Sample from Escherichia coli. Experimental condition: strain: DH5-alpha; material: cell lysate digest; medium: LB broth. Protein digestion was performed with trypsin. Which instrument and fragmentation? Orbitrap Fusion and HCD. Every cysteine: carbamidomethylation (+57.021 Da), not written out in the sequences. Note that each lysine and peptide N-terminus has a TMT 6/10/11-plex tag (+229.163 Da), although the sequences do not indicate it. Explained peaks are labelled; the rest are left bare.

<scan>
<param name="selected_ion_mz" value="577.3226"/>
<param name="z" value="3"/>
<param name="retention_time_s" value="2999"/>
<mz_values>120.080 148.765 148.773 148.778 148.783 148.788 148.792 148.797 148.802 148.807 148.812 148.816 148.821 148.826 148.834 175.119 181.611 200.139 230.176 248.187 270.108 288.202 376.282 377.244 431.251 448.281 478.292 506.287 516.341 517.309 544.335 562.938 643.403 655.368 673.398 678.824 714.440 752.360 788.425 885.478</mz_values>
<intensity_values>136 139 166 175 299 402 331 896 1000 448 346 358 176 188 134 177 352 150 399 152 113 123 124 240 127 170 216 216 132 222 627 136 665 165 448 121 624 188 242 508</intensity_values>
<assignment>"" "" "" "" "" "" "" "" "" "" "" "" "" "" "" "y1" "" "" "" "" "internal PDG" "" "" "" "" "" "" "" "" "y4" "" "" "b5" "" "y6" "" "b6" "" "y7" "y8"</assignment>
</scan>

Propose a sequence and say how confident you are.
* GSGLVAMPDGVLQTR, confident, 99%

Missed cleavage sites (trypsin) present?
No, none.

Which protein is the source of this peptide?
UPF0098 protein YbhB (ybhB, P12994), residues 81 to 95.

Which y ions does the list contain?
y1, y4, y6, y7 and y8.